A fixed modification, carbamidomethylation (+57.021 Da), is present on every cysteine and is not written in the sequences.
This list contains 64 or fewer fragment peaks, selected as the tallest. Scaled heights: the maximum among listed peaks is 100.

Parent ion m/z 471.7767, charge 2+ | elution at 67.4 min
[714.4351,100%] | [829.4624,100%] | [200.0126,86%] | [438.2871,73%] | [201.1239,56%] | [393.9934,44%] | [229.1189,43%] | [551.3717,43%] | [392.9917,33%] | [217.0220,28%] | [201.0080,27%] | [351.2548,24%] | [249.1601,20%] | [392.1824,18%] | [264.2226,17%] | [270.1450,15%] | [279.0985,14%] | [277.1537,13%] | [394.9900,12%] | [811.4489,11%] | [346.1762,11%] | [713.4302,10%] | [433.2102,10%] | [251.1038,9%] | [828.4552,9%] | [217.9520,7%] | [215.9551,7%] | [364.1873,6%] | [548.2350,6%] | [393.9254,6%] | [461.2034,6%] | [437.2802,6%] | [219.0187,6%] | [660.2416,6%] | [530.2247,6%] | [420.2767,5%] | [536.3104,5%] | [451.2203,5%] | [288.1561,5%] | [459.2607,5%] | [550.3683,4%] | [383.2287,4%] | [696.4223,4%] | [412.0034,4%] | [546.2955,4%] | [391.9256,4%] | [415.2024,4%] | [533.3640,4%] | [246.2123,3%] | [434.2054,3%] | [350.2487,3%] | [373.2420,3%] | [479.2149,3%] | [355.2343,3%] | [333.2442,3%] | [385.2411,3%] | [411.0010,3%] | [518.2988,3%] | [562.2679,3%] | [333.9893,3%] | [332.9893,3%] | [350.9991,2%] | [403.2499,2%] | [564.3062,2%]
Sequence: LDYLSSLK[Label:2H(4)]
Certainty: 0.99
Formula: C43H67[2H]4N9O14
Precursor error: +1.8 ppm
Explained intensity: 60%
Cleavages seen: 6 of 7
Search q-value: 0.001
Protein: Amino acid transporter heavy chain SLC3A2 (SLC3A2, P08195)
Position in protein: 248-255
Organism: Homo sapiens
Measured neutral mass: 941.539 Da
Fragment assignments:
mz,ion
201.1239,a(2)
229.1189,b(2)
246.2123,y(2)-18
249.1601,int(YL-28)
251.1038,int(DY-28)
264.2226,y(2)
270.1450,int(LSS-18)
277.1537,int(YL)
279.0985,int(DY)
288.1561,int(LSS)
333.2442,y(3)-18
351.2548,y(3)
364.1873,a(3)
392.1824,b(3)
420.2767,y(4)-18
438.2871,y(4)
451.2203,int(YLSS)
479.2149,int(DYLS)
533.3640,y(5)-18
551.3717,y(5)
696.4223,y(6)-18
714.4351,y(6)
811.4489,y(7)-18
829.4624,y(7)

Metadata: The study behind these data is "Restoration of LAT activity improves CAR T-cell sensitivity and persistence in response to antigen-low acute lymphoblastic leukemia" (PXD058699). The biological material was derived from Homo sapiens. Sample conditions: strain: Jurkat (CD22BBz CAR clone) co-incubated with NALM6; material: cells; time: 15 min co-incubation; extract: phosphopeptides (TiO2 and Fe-NTA enrichment); fraction: high pH fraction 11. For digestion, trypsin was used. Note that the data were acquired on Q Exactive HF-X with HCD fragmentation.